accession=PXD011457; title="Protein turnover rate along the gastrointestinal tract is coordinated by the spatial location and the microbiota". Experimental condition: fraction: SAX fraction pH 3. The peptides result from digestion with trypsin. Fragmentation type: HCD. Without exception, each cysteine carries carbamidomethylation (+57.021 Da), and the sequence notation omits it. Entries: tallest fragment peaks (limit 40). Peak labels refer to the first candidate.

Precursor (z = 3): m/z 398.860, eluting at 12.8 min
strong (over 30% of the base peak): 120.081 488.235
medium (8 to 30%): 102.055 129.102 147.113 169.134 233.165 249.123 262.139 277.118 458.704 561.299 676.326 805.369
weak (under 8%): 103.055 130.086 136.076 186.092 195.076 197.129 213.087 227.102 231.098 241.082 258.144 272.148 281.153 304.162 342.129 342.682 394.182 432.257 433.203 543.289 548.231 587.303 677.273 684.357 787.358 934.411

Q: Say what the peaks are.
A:
y1: 147.113
y3: 432.257
y4: 561.299
y4^2: 281.153
y5: 676.326
y6: 805.369
y7: 934.411
y1-H2O: 129.102
y1-NH3: 130.086
y2-H2O: 258.144
y4-H2O: 543.289
y4-H2O^2: 272.148
y6-H2O: 787.358
y6-H2O^2: 394.182
y7-H2O^2: 458.704
a2: 233.165
internal-FE-CO: 249.123
internal-FE: 277.118
imm(E): 102.055
imm(F): 120.081

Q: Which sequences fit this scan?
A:
* LFEEDEREK (99%)